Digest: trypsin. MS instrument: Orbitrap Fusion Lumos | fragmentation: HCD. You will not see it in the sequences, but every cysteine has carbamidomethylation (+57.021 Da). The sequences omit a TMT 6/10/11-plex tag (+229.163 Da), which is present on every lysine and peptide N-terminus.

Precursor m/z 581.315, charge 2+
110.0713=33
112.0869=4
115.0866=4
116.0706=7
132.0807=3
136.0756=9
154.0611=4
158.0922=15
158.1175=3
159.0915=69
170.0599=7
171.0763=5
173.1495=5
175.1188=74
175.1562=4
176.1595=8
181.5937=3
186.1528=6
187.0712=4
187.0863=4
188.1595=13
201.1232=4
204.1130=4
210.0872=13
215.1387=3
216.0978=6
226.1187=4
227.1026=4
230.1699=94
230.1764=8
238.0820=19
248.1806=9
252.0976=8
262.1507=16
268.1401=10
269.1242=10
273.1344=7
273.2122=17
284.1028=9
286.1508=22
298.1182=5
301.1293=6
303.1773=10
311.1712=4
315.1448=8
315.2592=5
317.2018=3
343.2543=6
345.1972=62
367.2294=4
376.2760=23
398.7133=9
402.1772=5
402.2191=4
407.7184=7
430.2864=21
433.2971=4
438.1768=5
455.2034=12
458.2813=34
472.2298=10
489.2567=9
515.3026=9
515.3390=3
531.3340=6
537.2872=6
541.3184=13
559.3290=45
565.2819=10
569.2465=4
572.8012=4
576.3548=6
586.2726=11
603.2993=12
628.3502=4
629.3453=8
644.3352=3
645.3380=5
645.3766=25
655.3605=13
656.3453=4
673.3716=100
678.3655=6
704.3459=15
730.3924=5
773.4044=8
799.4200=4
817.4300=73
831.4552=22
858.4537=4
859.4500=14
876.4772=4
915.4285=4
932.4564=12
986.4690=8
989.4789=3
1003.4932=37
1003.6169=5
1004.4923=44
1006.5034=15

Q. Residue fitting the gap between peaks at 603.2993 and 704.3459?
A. The separation is 101.0466, consistent with threonine (T) at residue mass 101.0477.

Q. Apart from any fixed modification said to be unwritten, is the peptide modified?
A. None.

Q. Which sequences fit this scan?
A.
- DITNWQR, very high

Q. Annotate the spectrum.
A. 112.0869 = imm. R-NH3, 158.0922 = y1-NH3, 159.0915 = imm. W, 175.1188 = y1, 215.1387 = int(IT), 216.0978 = int(TN), 230.1699 = whole tag, 273.1344 = int(NW-CO), 286.1508 = y2-NH3, 301.1293 = int(NW), 303.1773 = y2, 315.1448 = int(WQ), 317.2018 = a1, 345.1972 = b1, 402.1772 = int(TNW), 430.2864 = a2, 458.2813 = b2, 472.2298 = y3-NH3, 489.2567 = y3, 531.3340 = a3, 541.3184 = b3-H2O, 559.3290 = b3, 572.8012 = precursor-NH3²⁺, 586.2726 = y4-NH3, 603.2993 = y4, 645.3766 = a4, 655.3605 = b4-H2O, 656.3453 = b4-NH3, 673.3716 = b4, 704.3459 = y5, 799.4200 = y6-H2O, 817.4300 = y6, 831.4552 = a5, 859.4500 = b5